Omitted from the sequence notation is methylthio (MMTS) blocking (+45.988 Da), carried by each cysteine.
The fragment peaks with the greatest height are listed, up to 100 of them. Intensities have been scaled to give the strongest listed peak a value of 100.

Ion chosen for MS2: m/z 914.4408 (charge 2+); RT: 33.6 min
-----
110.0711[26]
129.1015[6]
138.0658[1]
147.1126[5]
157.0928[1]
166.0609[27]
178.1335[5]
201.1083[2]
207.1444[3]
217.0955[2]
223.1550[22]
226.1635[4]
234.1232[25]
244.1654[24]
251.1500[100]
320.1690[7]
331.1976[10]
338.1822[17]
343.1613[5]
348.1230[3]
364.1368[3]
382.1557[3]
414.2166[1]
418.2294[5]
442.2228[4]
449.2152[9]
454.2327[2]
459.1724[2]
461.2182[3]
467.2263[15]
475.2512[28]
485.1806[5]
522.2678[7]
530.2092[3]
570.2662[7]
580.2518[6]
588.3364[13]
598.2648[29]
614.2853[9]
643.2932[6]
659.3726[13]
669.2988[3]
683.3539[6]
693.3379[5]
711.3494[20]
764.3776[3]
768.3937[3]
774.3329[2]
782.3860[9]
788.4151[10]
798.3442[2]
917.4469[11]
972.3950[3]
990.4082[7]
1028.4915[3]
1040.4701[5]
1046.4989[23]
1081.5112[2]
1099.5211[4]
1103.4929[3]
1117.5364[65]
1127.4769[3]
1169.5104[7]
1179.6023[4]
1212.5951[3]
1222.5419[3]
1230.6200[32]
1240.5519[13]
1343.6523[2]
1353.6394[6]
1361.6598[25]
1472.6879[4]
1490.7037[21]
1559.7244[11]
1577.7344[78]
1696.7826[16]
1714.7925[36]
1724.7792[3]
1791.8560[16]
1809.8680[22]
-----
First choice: LHSEMIAEEEAIGSSPK (very high)
Modifications: none
Calculated mass: 1826.8720 Da
Precursor mass error: -2.7 ppm
Intensity explained: 79%
Source protein: SH3 domain-containing protein 1 (SH3P1, Q9C865)
Residues: 250-266
Species: Arabidopsis thaliana
Order taken from the database: none
Peak labels: 251.15 is b2, 1577.73 is y15, 1117.54 is y11, 1714.79 is y16, 1230.62 is y12, 598.26 is b5, 475.25 is y5, 110.07 is H immonium, 1361.66 is y13, 244.17 is y2, 1046.50 is y10, 223.16 is a2, 1490.70 is y14, 711.35 is b6, 338.18 is b3, 1696.78 is y16-H2O, 467.23 is b4, 659.37 is y7, 1240.55 is b11, 588.34 is y6, 1559.72 is y15-H2O, 331.20 is y3, 788.42 is y8, 782.39 is b7, 449.22 is b4-H2O, 570.27 is a5, 320.17 is b3-H2O, 1169.51 is b10, 1353.64 is b12, 683.35 is a6, 580.25 is b5-H2O, 129.10 is y1-H2O, 485.18 is int(HSEM), 1040.47 is b9, 693.34 is b6-H2O, 418.23 is y4, 147.11 is y1, 1099.52 is y11-H2O, 1472.69 is y14-H2O, 348.12 is int(SEM), 1028.49 is y10-H2O, 1222.54 is b11-H2O, 764.38 is b7-H2O, 459.17 is int(AEEE), 1343.65 is y13-H2O

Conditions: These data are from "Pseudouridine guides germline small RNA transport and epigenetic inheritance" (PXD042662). organism=Arabidopsis thaliana. Sample conditions: extract: anti-GFP immunoprecipitation. Enzymatic digestion was performed using trypsin. Which instrument? Orbitrap Exploris 480.